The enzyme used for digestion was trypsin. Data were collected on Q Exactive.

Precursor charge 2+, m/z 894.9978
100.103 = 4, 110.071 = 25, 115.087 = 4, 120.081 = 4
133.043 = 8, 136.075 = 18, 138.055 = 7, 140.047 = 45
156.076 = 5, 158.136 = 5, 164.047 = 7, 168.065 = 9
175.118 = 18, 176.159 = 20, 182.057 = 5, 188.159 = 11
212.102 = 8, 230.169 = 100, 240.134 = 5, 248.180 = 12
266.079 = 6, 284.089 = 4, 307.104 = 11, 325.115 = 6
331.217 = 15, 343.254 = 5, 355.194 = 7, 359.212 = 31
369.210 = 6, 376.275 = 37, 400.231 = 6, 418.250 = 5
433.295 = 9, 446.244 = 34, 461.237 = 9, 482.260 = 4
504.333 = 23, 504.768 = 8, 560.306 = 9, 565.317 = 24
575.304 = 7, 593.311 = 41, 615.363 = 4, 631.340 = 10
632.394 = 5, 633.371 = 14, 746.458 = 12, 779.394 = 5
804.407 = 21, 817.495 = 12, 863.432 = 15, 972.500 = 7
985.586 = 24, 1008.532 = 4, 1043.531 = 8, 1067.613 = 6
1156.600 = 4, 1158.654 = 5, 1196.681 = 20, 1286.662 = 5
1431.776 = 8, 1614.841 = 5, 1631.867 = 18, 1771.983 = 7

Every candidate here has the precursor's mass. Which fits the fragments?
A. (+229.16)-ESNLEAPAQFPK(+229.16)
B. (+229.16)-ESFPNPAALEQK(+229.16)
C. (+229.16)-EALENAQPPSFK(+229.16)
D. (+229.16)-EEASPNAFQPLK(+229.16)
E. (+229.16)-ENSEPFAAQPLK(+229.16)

B fits best. Totals of matched b and y ions: 4 for A, 13 for B, 2 for C, 2 for D and 3 for E.

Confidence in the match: 0.99
Labelled peaks: 376.28 = y1 | 504.33 = y2 | 633.37 = y3 | 746.46 = y4 | 817.50 = y5 | 985.59 = y7 | 1196.68 = y9 | 359.21 = b1 | 446.24 = b2 | 593.31 = b3 | 804.41 = b5 | 972.50 = b7 | 1043.53 = b8 | 615.36 = y3-H2O | 575.30 = b3-H2O | 331.22 = a1 | 418.25 = a2 | 565.32 = a3 | 212.10 = int PN | 240.13 = int PAA | 482.26 = int PAALE | 120.08 = imm. F | 230.17 = cleaved tag